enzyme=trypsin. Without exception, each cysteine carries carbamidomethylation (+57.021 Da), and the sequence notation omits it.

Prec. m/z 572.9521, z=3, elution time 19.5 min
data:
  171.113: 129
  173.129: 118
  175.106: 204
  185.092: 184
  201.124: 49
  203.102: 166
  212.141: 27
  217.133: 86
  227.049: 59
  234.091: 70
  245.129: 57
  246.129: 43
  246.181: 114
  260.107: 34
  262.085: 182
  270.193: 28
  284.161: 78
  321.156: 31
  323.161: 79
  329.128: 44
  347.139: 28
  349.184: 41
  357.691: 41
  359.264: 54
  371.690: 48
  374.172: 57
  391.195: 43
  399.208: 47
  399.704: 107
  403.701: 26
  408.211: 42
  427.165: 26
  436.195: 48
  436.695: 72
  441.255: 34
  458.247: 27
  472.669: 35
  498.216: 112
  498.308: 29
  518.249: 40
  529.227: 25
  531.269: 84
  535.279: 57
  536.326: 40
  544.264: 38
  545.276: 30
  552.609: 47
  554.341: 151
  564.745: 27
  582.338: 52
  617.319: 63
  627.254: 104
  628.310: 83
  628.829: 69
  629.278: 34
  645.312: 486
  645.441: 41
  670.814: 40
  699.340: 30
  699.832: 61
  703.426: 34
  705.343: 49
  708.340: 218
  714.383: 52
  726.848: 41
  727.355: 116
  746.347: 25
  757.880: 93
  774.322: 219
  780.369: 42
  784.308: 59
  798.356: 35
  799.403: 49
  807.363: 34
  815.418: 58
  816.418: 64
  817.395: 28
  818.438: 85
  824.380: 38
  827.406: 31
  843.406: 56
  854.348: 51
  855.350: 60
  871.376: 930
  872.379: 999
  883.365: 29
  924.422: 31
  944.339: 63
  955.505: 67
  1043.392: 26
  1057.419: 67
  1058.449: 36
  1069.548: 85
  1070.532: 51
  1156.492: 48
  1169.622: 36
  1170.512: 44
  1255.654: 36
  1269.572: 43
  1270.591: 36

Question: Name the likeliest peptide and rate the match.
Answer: {"TTVCSVNHDACLLVK": "99%"}

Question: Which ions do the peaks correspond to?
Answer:
- 175.106: a2
- 185.092: b2-H2O
- 203.102: b2
- 246.181: y2
- 284.161: b3-H2O
- 359.264: y3
- 535.279: y9++
- 699.340: y12-H2O++
- 699.832: y12-NH3++
- 703.426: y6
- 708.340: y12++
- 757.880: y13++
- 799.403: y14-H2O++
- 818.438: y7
- 955.505: y8
- 1069.548: y9
- 1255.654: y11